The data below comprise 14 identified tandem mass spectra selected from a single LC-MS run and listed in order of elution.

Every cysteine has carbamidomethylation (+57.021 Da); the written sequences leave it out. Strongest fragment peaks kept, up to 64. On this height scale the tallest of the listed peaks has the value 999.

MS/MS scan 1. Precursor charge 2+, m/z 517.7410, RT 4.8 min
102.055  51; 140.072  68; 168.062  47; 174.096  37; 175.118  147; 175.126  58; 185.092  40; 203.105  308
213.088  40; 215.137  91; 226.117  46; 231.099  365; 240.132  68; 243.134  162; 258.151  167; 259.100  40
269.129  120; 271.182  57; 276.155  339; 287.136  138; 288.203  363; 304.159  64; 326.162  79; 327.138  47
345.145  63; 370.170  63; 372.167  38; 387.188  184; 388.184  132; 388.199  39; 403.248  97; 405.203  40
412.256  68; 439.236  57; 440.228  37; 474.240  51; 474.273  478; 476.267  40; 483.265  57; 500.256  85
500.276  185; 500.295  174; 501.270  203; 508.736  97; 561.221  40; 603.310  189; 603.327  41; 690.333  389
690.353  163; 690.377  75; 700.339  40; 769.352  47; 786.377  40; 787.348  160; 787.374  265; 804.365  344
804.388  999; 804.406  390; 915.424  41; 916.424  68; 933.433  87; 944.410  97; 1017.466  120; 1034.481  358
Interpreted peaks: {"804.388": "y7", "474.273": "y4", "690.333": "y6", "231.099": "b2", "288.203": "y2", "1034.481": "prec", "203.105": "a2", "603.310": "y5", "787.348": "y7-NH3", "175.118": "y1", "508.736": "prec-H2O²⁺", "933.433": "y8", "345.145": "b3", "271.182": "y2-NH3", "102.055": "imm(E)", "915.424": "y8-H2O", "213.088": "b2-H2O", "561.221": "b5", "786.377": "y7-H2O"}
Peptide candidates: {"TENSEADLR": 0.99}
Share of listed intensity explained: 47%
Precursor neutral mass: 1033.467 Da

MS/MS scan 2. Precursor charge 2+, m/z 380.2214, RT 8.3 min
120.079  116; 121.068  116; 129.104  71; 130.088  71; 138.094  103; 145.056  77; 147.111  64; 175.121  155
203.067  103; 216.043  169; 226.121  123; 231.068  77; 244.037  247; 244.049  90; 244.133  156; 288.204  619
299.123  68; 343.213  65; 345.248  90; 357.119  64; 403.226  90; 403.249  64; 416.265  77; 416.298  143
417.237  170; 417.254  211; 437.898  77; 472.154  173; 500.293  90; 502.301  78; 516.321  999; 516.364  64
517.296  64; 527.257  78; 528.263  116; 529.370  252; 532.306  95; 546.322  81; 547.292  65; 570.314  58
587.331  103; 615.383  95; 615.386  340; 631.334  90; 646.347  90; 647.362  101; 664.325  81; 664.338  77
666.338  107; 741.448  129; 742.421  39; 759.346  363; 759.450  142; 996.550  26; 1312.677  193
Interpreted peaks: {"516.321": "y4", "288.204": "y2", "417.254": "y3", "244.133": "b3", "175.121": "y1", "759.450": "prec", "226.121": "b3-H2O", "615.383": "y5"}
Peptide candidates: {"GSVVEIR": 0.99}
Share of listed intensity explained: 33%
Precursor neutral mass: 758.428 Da

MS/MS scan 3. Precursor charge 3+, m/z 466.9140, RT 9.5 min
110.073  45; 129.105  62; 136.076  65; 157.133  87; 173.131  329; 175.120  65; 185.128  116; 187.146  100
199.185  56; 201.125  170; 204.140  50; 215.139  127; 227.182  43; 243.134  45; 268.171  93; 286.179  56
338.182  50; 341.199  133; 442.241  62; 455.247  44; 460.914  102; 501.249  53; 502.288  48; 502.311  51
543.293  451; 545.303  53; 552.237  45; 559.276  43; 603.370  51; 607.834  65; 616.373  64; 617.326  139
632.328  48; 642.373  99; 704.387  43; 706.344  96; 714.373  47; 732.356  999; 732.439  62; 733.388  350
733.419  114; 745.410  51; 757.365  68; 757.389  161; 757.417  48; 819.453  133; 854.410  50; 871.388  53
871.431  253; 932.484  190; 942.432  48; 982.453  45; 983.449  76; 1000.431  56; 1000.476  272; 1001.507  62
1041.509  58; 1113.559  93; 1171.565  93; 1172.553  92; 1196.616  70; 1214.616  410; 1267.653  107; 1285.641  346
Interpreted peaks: {"543.293": "y5", "1214.616": "y11", "1285.641": "y12", "1000.476": "y9", "871.431": "y8", "757.389": "y7", "341.199": "y3", "185.128": "b2", "1267.653": "y12-H2O", "460.914": "prec-H2O³⁺", "642.373": "y6", "268.171": "b3-H2O", "1113.559": "y10", "157.133": "a2", "983.449": "y9-NH3", "1196.616": "y11-H2O", "757.365": "b7", "129.105": "y1-H2O", "442.241": "y4", "1041.509": "b10-NH3", "286.179": "b3", "854.410": "y8-NH3", "110.073": "imm(H)", "982.453": "y9-H2O"}
Peptide candidates: {"IATLENDVTTHGK": 0.99}
Share of listed intensity explained: 43%
Precursor neutral mass: 1397.720 Da

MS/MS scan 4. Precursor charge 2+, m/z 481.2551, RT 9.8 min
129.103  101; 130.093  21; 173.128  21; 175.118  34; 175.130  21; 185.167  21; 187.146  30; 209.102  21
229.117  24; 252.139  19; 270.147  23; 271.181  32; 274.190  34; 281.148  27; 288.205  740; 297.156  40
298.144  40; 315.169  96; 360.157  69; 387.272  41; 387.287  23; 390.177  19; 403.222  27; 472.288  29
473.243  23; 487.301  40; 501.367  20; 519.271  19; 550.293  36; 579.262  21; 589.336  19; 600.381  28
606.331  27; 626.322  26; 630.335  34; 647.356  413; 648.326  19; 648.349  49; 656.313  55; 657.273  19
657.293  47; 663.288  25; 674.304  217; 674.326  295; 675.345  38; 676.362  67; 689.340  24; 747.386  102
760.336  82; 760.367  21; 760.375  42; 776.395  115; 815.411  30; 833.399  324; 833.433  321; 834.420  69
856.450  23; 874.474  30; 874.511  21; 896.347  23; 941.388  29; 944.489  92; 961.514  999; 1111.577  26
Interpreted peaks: {"288.205": "y2", "647.356": "y5", "833.399": "y7", "674.304": "b6", "776.395": "y6", "315.169": "b3", "360.157": "int PFD", "656.313": "b6-H2O", "657.293": "b6-NH3", "297.156": "b3-H2O", "298.144": "b3-NH3", "550.293": "y4", "630.335": "y5-NH3", "175.118": "y1", "271.181": "y2-NH3", "815.411": "y7-H2O", "403.222": "y3", "229.117": "int DI"}
Peptide candidates: {"KGEPFDIR": 0.90}
Share of listed intensity explained: 43%
Precursor neutral mass: 960.496 Da

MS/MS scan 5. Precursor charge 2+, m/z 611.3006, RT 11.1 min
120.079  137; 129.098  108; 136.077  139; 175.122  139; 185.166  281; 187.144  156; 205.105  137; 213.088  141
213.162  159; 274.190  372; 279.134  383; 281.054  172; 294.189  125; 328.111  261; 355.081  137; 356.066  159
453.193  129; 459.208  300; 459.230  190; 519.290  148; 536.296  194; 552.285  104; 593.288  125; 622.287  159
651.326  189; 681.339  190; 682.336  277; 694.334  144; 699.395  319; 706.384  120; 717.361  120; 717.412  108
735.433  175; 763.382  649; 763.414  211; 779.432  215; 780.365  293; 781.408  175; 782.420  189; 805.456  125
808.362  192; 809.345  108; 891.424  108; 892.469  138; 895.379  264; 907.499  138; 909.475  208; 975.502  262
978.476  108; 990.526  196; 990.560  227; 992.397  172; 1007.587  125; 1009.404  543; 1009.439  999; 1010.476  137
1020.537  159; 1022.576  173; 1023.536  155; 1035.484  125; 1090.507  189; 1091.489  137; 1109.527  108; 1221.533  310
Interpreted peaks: {"1009.439": "y8", "274.190": "y2", "780.365": "y6", "185.166": "a2", "895.379": "y7", "536.296": "y4", "651.326": "y5", "1090.507": "y9-H2O", "992.397": "y8-NH3", "213.162": "b2", "175.122": "y1", "120.079": "imm(F)", "1091.489": "y9-NH3"}
Peptide candidates: {"LVNDEDFDVR": 0.90}
Share of listed intensity explained: 27%
Precursor neutral mass: 1220.587 Da

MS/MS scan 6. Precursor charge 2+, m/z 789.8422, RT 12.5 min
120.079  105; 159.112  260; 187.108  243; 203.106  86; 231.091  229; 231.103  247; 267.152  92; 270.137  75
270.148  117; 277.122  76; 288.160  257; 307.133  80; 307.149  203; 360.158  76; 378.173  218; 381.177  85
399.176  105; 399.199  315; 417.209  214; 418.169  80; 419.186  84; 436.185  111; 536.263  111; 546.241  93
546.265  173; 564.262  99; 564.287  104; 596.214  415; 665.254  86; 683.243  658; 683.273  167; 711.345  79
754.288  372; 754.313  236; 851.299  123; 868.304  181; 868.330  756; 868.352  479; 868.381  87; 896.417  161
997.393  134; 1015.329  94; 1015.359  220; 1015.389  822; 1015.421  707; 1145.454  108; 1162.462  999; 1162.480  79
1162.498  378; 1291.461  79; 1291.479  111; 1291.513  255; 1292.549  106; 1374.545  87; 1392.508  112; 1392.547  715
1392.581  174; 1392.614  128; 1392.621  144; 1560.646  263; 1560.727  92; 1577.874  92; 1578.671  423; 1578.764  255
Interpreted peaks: {"1162.462": "y9", "1015.389": "y8", "868.330": "y7", "1392.547": "y11", "683.243": "y5", "596.214": "y4", "754.288": "y6", "159.112": "a2", "288.160": "b3", "1291.513": "y10", "187.108": "b2", "307.149": "y2", "546.265": "b5-H2O", "896.417": "b8", "997.393": "y8-H2O", "851.299": "y7-NH3", "270.148": "b3-H2O", "436.185": "y3", "1145.454": "y9-NH3", "120.079": "imm(F)", "564.262": "b5", "1374.545": "y11-H2O", "418.169": "y3-H2O", "711.345": "b6"}
Peptide candidates: {"SVTEFFNASCECK": 0.99}
Share of listed intensity explained: 51%
Precursor neutral mass: 1577.670 Da

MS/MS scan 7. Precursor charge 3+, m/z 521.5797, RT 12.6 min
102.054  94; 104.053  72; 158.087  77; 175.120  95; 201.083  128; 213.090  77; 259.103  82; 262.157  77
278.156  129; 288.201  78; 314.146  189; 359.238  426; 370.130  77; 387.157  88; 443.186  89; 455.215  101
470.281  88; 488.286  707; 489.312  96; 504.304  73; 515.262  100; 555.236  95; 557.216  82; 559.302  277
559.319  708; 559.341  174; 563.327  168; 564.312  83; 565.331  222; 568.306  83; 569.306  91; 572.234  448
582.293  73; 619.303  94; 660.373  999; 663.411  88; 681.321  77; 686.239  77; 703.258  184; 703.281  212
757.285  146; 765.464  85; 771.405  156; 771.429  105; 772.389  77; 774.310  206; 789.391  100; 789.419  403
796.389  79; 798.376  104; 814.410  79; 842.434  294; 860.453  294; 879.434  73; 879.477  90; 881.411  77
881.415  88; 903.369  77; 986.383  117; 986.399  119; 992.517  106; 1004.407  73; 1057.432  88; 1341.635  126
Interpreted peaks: {"660.373": "y6", "559.319": "y5", "488.286": "y4", "572.234": "b5", "359.238": "y3", "789.419": "y7", "860.453": "y8", "842.434": "y8-H2O", "703.281": "b6", "774.310": "b7", "314.146": "b3", "771.405": "y7-H2O", "757.285": "b7-NH3", "986.383": "b9-H2O", "175.120": "y1", "443.186": "b4", "387.157": "int QEE", "1057.432": "b10-H2O", "470.281": "y4-H2O", "288.201": "y2", "772.389": "y7-NH3", "686.239": "b6-NH3", "903.369": "b8", "1004.407": "b9", "104.053": "imm(M)"}
Peptide candidates: {"NAQEEMAETAEALR": 0.99}
Share of listed intensity explained: 60%
Precursor neutral mass: 1561.717 Da

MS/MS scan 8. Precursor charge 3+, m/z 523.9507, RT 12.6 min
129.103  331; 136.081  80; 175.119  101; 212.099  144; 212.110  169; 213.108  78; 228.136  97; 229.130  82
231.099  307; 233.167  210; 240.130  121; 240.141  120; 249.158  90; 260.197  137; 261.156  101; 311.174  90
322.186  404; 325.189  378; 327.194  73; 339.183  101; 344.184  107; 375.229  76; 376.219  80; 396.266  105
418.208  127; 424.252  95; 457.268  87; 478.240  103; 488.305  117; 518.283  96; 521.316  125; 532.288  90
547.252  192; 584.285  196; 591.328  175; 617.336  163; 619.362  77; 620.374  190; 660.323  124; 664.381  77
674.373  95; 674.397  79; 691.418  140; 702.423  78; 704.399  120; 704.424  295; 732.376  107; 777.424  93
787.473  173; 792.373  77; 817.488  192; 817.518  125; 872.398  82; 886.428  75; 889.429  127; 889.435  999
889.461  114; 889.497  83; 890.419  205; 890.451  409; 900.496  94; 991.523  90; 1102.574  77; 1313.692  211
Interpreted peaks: {"322.186": "y2", "584.285": "y4", "889.429": "y7", "240.130": "b2-H2O", "175.119": "y1", "872.398": "y7-NH3", "792.373": "y6"}
Peptide candidates: {"EKPNLVPAHFDFR": 0.90}
Share of listed intensity explained: 11%
Precursor neutral mass: 1568.830 Da

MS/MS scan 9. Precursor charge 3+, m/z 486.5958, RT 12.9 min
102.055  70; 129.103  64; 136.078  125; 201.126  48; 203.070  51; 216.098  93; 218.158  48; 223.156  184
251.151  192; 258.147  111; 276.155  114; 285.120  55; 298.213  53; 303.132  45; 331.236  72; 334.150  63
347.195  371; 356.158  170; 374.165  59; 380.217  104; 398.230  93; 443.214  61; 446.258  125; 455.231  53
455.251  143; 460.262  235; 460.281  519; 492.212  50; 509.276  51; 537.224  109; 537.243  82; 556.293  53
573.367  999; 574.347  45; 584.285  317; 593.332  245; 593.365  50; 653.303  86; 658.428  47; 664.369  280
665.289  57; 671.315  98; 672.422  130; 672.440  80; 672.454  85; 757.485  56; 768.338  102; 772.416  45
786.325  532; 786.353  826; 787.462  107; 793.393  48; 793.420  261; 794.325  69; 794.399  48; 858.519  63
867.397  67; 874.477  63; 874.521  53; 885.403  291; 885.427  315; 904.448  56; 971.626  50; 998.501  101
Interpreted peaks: {"573.367": "y5", "786.353": "b7", "460.281": "y4", "347.195": "y3", "584.285": "b5", "885.403": "b8", "251.151": "b2", "223.156": "a2", "672.422": "y6", "276.155": "y2", "258.147": "y2-H2O", "787.462": "y7", "768.338": "b7-H2O", "998.501": "b9", "671.315": "b6", "653.303": "b6-H2O", "102.055": "imm(E)", "867.397": "b8-H2O", "129.103": "y1-H2O", "874.477": "y8", "443.214": "b8²⁺", "455.231": "b4", "556.293": "b10²⁺", "298.213": "int LIA"}
Peptide candidates: {"HIFGESDVLIAEK": 0.99}
Share of listed intensity explained: 54%
Precursor neutral mass: 1456.766 Da

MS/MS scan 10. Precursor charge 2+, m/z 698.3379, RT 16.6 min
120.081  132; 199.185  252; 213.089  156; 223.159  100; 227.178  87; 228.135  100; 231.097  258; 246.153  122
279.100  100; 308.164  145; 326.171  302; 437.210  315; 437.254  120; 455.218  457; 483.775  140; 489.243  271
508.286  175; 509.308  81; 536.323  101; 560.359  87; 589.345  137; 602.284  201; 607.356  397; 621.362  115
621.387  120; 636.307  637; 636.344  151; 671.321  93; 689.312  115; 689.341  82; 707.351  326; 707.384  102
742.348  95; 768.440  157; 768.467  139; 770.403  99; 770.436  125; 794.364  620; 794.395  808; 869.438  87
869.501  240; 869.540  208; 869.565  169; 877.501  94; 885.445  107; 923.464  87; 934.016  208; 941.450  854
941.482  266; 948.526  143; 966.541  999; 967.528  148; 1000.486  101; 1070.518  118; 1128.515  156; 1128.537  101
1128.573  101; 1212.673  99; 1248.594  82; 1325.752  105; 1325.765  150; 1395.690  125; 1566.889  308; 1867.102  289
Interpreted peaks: {"941.450": "y8", "636.307": "y5", "794.364": "y7", "455.218": "b4", "707.351": "y6", "437.210": "b4-H2O", "326.171": "b3", "489.243": "y4", "602.284": "b5", "308.164": "b3-H2O", "120.081": "imm(F)", "246.153": "y2", "689.312": "b6", "742.348": "b7-H2O", "689.341": "y6-H2O"}
Peptide candidates: {"(-17.03)-QITEFSAFNEAR": 0.99}
Share of listed intensity explained: 35%
Precursor neutral mass: 1394.661 Da

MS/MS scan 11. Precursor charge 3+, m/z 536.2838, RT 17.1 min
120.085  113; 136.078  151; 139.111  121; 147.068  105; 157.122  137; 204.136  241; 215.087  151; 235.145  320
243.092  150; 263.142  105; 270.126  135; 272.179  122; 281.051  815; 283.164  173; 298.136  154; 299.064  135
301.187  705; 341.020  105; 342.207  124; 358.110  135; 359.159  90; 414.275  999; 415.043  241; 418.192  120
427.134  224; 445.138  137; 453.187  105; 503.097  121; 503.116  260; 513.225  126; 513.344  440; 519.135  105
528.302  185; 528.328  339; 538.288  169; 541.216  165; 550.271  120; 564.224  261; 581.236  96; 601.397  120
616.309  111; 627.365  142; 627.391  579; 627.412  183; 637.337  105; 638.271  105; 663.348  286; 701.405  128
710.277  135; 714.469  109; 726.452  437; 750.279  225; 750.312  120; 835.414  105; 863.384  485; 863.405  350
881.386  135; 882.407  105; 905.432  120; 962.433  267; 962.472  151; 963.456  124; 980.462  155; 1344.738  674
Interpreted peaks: {"414.275": "y4", "301.187": "y3", "627.391": "y6", "863.384": "b6-H2O", "726.452": "y7", "962.433": "b7-H2O", "564.224": "b4-H2O", "204.136": "y2", "980.462": "b7", "881.386": "b6", "750.312": "b5-H2O", "453.187": "int WEH"}
Peptide candidates: {"EWEHWLVVNIPGK": 0.90}
Share of listed intensity explained: 32%
Precursor neutral mass: 1605.830 Da

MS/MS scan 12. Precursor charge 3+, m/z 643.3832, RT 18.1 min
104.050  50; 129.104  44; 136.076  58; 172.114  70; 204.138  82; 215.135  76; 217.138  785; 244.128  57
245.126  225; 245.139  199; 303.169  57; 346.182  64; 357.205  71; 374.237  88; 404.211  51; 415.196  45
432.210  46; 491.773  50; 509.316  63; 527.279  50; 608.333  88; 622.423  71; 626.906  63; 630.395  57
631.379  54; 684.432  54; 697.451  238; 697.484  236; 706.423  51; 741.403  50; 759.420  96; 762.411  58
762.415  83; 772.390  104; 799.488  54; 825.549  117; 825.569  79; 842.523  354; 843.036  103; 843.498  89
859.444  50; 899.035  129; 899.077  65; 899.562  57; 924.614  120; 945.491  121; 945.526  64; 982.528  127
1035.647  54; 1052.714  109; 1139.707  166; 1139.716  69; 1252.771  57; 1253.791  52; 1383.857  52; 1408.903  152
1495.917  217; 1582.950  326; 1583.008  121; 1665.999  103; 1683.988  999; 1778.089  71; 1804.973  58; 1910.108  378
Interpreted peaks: {"1683.988": "y17", "217.138": "a2", "1582.950": "y16", "697.451": "y7", "1495.917": "y15", "1408.903": "y14", "899.035": "y18²⁺", "924.614": "y9", "825.549": "y8", "1665.999": "y17-H2O", "374.237": "y4", "204.138": "y2", "1139.716": "y11", "346.182": "b3", "626.906": "y12²⁺", "244.128": "int SGV", "1035.647": "y10-NH3", "104.050": "imm(M)", "415.196": "b4-H2O"}
Peptide candidates: {"MLTSSGVLSQVKPLLGIGK": 0.99}
Share of listed intensity explained: 47%
Precursor neutral mass: 1927.128 Da

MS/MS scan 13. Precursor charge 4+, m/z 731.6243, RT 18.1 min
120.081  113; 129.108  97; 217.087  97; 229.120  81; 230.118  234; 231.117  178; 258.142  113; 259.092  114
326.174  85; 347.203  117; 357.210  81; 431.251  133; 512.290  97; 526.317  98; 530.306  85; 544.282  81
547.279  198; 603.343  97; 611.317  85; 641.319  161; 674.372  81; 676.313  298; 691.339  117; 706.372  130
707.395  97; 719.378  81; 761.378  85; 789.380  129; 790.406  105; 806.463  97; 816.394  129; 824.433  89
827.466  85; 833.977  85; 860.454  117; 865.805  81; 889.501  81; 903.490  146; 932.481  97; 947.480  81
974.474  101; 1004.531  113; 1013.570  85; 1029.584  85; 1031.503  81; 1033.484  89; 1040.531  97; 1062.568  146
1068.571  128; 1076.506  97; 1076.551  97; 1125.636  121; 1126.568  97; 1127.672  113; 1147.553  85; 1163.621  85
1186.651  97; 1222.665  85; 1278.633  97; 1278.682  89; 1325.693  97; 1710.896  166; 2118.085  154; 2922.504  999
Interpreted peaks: {"676.313": "y6", "547.279": "y5", "1076.506": "y10", "824.433": "b14²⁺", "1147.553": "y11", "357.210": "b3", "947.480": "y9"}
Peptide candidates: {"KVENEKEDLQLALHEAESALEAEEAK": 0.90}
Share of listed intensity explained: 12%
Precursor neutral mass: 2922.468 Da

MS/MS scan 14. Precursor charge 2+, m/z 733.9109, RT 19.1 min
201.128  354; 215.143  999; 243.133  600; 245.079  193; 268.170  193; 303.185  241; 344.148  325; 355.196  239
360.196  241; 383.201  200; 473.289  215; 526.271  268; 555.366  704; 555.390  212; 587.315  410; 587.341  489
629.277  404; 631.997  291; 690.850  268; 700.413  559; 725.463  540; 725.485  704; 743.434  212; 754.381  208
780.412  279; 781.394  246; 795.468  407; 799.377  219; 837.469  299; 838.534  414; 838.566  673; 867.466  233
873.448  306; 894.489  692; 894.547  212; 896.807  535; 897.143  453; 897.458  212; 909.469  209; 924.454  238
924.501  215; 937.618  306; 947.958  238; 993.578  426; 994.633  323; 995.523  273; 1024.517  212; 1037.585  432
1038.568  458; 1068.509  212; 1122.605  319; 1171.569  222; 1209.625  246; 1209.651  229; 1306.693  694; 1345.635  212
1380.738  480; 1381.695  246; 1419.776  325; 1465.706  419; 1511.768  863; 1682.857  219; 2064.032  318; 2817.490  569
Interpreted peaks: {"555.366": "y5", "838.566": "y8", "725.463": "y7", "629.277": "b6", "344.148": "b3", "994.633": "y10", "937.618": "y9", "799.377": "b8"}
Peptide candidates: {"DIDEGVLGIPGIIR": 0.99}
Share of listed intensity explained: 15%
Precursor neutral mass: 1465.807 Da

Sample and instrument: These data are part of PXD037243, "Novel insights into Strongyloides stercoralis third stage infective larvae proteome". Sample origin: Strongyloides stercoralis. Recorded for this sample: material: infective third-stage larvae (iL3); time: 3 days agar plate culture; extract: RapiGest SF in TEAB lysate, tryptic digest. Digestion enzyme: trypsin. Data acquired on TripleTOF 5600.